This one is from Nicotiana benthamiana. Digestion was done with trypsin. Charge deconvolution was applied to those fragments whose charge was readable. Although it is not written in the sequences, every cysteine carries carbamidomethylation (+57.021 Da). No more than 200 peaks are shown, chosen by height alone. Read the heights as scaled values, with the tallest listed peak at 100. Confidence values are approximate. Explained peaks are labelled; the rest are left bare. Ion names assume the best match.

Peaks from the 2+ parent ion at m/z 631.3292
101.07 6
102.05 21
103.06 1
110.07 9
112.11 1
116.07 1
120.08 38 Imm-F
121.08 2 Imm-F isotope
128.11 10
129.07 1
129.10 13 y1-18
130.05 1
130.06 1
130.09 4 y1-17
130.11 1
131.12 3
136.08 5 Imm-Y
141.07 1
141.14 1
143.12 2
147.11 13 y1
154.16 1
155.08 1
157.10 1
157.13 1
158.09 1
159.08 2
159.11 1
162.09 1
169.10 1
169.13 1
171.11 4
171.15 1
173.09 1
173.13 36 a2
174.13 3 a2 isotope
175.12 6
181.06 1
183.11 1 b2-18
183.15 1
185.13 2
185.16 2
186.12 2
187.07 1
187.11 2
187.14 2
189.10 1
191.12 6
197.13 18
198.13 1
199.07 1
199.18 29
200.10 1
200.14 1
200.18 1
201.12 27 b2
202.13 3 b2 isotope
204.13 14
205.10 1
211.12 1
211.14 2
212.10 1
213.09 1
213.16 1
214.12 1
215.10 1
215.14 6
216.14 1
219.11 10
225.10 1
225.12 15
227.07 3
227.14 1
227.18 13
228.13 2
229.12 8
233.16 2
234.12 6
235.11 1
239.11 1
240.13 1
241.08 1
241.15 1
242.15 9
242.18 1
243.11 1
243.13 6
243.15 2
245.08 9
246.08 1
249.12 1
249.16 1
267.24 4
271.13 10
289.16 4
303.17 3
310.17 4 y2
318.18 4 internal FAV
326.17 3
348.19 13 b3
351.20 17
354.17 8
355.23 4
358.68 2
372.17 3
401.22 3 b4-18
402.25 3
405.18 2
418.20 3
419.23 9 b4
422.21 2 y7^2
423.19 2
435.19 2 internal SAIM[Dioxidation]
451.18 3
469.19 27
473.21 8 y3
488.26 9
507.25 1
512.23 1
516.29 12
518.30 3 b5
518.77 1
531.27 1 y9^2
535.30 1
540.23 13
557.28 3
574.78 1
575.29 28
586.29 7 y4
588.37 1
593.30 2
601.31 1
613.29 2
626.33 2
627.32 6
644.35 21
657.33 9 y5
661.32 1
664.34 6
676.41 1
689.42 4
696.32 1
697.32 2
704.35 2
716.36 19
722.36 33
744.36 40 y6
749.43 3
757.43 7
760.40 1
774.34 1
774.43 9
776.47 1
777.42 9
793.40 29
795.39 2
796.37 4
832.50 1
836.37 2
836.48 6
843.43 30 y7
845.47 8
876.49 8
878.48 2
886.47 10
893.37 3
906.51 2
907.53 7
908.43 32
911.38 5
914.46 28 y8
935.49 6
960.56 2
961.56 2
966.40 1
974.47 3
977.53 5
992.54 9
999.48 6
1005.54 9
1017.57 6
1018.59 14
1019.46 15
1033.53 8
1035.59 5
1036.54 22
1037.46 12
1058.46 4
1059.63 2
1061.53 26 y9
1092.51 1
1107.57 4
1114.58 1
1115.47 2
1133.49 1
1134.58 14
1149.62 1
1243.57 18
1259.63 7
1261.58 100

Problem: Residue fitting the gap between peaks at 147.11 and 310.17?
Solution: The two peaks differ by 163.06; this matches tyrosine (Y), residue mass 163.06.

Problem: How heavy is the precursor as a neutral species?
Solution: Subtract 1.00728 from the m/z and multiply the result by 2: 1260.644 Da.

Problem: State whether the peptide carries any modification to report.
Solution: Yes, it is modified: dioxidation on M9.

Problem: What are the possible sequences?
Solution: SLFAVSAIM[Dioxidation]YK (confidence 90%)

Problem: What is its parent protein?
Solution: KH domain-containing protein At4g18375 (LOC104232538, A0A1U7X319, Nicotiana sylvestris), residues 203 to 213 (shared; other genes: 1).

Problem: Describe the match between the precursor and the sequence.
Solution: The computed m/z is 631.3285; the error is therefore +1.1 ppm.

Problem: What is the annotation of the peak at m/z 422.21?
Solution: m/z 422.21 is y7^2: the last 7 residues (VSAIMYK), charge 2+.